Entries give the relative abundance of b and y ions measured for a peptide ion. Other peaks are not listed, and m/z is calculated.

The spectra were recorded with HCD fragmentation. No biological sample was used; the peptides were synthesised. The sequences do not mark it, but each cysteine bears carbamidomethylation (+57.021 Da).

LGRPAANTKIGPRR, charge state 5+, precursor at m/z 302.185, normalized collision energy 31
175.1190 100 y1
243.1508 23 y4(2+)
299.6928 77 y5(2+)
363.7403 68 y6(2+)
414.2641 78 y7(2+)
455.2669 9 b9(2+)
471.2856 33 y8(2+)
485.2943 20 y4
506.8042 10 y9(2+)
542.3227 12 y10(2+)
598.3784 9 y5

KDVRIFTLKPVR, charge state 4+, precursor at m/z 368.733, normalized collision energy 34
167.1165 1 y4(3+)
175.1190 32 y1
186.1237 30 y3(2+)
244.1292 1 b2
250.1530 1 b4(2+)
274.1874 19 y2
306.6950 1 b5(2+)
343.1976 1 b3
357.2371 1 y6(2+)
371.2401 100 y3
377.2450 1 y9(3+)
380.2292 2 b6(2+)
410.2678 4 y10(3+)
430.7531 3 b7(2+)
448.6101 5 y11(3+)
487.3133 1 y8(2+)
499.3351 7 y4
565.3638 1 y9(2+)
612.4191 2 y5
713.4669 1 y6
759.4512 1 b6
860.4988 2 b7
973.5829 1 b8

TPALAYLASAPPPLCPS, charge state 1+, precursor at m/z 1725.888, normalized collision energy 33
199.1077 1 b2
203.1026 2 y2
270.1448 3 b3
363.1333 7 y3
383.2289 3 b4
454.2660 6 b5
573.2701 8 y5
617.3293 8 b6
670.3229 49 y6
730.4134 4 b7
767.3756 100 y7
801.4505 2 b8
838.4128 3 y8

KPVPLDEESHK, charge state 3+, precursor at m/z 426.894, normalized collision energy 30
147.1128 100 y1
226.1550 30 b2
284.1717 29 y2
325.2234 78 b3
371.2037 44 y3
422.2762 96 b4
477.7300 83 y8(2+)
500.2463 60 y4
527.2642 50 y9(2+)
535.3602 27 b5
629.2889 49 y5
650.3872 40 b6
744.3159 83 y6
954.4527 77 y8

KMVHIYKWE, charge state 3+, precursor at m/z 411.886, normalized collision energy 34
148.0604 67 y1
248.6387 9 b4(2+)
260.1427 3 b2
334.1397 84 y2
359.2112 11 b3
369.6947 4 y5(2+)
386.7124 2 b6(2+)
438.2242 100 y6(2+)
450.7598 2 b7(2+)
462.2347 50 y3
487.7584 14 y7(2+)
496.2701 51 b4
553.2786 21 y8(2+)
609.3541 10 b5
625.2980 55 y4
738.3821 19 y5
772.4174 9 b6
875.4410 10 y6

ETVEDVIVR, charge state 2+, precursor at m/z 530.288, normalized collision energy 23
175.1190 30 y1
231.0975 30 b2
274.1874 63 y2
330.1660 9 b3
365.7083 10 y6(2+)
387.2714 98 y3
415.2425 40 y7(2+)
459.2086 6 b4
465.7664 7 y8(2+)
486.3398 43 y4
574.2355 3 b5
601.3668 100 y5
673.3039 3 b6
730.4094 95 y6
786.3880 1 b7
829.4778 44 y7
885.4564 1 b8
930.5255 2 y8

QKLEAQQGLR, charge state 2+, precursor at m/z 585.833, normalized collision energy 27
175.1190 11 y1
257.1608 8 b2
288.2030 2 y2
345.2245 15 y3
370.2449 20 b3
457.7563 3 y8(2+)
473.2831 19 y4
499.2875 4 b4
521.8038 22 y9(2+)
570.3246 2 b5
601.3416 28 y5
672.3787 58 y6
698.3832 1 b6
801.4213 62 y7
826.4418 1 b7
914.5054 100 y8
996.5472 2 b9
1042.6003 1 y9

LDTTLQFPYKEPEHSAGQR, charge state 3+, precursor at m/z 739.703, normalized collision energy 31
175.1190 13 y1
229.1183 12 b2
328.1672 22 y6(2+)
330.1660 50 b3
360.1990 7 y3
431.2137 32 b4
441.2148 34 y8(2+)
518.2681 52 y5
544.2977 14 b5
569.7836 13 y10(2+)
651.3153 12 y11(2+)
655.3270 29 y6
672.3563 8 b6
699.8417 100 y12(2+)
773.3759 66 y13(2+)
784.3696 6 y7
837.4052 26 y14(2+)
881.4224 69 y8
893.9360 15 b15(2+)
893.9472 15 y15(2+)
944.4710 12 y16(2+)
994.9949 4 y17(2+)
1010.4650 22 y9
1138.5599 10 y10
1301.6233 4 y11
1398.6760 18 y12

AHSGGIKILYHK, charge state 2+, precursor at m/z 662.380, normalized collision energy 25
147.1128 48 y1
209.1033 100 b2
262.1348 12 b6(2+)
284.1717 25 y2
296.1353 22 b3
523.2623 11 b6
558.3322 26 y10(2+)
560.3191 13 y4
589.3275 55 b11(2+)
626.8617 26 y11(2+)
673.4032 11 y5
801.4981 11 y6
877.5254 19 b9
1028.6251 31 y9
1040.5887 27 b10
1115.6571 84 y10
1177.6477 15 b11

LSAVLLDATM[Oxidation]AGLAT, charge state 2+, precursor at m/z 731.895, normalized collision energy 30
120.0655 72 y1
191.1026 67 y2
201.1234 35 b2
272.1605 47 b3
371.2289 100 b4
432.2453 4 y5
484.3130 78 b5
579.2807 4 y6
597.3970 39 b6
680.3284 4 y7
712.4240 13 b7
783.4611 8 b8
1031.5442 13 b10
1102.5813 10 b11
1159.6028 44 b12
1343.7239 6 b14

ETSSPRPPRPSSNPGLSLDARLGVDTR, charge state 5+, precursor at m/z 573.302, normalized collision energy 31
175.1190 12 y1
231.0975 2 b2
276.1666 100 y2
444.2565 58 y8(2+)
490.6072 9 y14(3+)
501.7700 22 y9(2+)
547.2834 3 y5
554.2849 3 b16(3+)
558.3120 20 y10(2+)
601.8280 71 y11(2+)
640.3231 8 b12(2+)
658.3701 25 y12(2+)
686.8808 15 y13(2+)
697.3445 16 b13(2+)
774.3817 13 b15(2+)
820.1140 4 y23(3+)
830.9237 5 b16(2+)
874.4398 5 b17(2+)